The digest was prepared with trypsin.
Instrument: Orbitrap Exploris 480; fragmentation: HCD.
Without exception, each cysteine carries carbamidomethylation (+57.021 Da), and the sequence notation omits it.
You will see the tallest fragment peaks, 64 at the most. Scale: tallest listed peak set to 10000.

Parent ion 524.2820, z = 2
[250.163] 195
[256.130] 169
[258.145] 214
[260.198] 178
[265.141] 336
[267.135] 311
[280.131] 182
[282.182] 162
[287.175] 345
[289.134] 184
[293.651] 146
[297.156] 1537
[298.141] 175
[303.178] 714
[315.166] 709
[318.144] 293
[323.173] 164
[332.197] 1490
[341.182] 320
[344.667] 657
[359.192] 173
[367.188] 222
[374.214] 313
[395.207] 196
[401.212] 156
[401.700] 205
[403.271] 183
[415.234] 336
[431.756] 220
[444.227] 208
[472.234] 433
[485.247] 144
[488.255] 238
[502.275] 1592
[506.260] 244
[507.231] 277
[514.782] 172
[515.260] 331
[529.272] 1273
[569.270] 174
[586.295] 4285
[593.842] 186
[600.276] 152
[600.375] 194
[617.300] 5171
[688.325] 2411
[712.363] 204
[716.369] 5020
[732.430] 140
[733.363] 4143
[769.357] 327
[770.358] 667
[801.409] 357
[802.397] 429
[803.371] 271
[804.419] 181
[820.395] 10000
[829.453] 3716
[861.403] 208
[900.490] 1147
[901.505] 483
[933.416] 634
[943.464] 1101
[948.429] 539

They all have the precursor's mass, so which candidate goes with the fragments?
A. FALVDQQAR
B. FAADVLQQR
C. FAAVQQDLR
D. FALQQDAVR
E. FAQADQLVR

Choice A (FALVDQQAR). b and y ions matched to peaks: 8 for A, 4 for B, 3 for C, 5 for D and 3 for E.

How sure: 0.99
Fragment ions: 374.214 y3, 502.275 y4, 617.300 y5, 716.369 y6, 829.453 y7, 415.234 y7^2, 900.490 y8, 332.197 b3, 485.247 y4-NH3, 600.276 y5-NH3
Further peaks fit a co-eluting peptide: NLSFGPEGAR [z=2] - 303.178 y3, 315.166 b3, 529.272 y5, 586.295 y6, 733.363 y7, 820.395 y8